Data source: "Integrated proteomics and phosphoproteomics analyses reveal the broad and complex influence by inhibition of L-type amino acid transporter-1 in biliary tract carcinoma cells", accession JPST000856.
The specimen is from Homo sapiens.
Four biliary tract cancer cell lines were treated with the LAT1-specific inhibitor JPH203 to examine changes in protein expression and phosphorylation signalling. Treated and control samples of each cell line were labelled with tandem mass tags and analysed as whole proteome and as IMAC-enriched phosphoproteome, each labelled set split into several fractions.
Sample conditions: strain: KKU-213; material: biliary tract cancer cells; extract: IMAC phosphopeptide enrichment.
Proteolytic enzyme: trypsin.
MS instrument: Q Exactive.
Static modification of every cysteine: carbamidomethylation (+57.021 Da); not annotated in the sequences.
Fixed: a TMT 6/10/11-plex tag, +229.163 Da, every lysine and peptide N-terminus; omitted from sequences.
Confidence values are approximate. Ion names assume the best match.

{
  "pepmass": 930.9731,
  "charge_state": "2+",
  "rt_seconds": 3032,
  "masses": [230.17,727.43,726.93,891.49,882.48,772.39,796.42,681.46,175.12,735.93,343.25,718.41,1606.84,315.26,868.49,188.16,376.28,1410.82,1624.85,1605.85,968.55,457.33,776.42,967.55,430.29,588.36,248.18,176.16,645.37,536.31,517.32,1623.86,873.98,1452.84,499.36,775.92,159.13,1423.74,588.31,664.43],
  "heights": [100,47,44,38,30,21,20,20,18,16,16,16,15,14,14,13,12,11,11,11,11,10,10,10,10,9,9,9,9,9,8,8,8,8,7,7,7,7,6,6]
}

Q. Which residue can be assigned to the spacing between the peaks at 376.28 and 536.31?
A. The gap amounts to 160.03; the matching residue is cysteine (C) with carbamidomethylation at residue mass 160.03.

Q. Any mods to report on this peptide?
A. Yes. Modification entry: phosphorylation on S8.

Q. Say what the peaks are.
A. 376.28 [y1 +K]; 536.31 [y2 +C]; 796.42 [y4 +PY]; 343.25 [b1 +L]; 430.29 [b2 +S]; 517.32 [b3 +S]; 588.36 [b4 +A]; 645.37 [b5 +G]; 588.31 [y8-H3PO4++]; 967.55 [b8-H3PO4]; 315.26 [a1]; 230.17 [cleaved tag]; 968.55 [b8-H3PO4 M+1]

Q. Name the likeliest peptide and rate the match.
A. LSSAGPRS(ph)PYCK - confident, 99%

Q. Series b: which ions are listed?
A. b1, b2, b3, b4 and b5.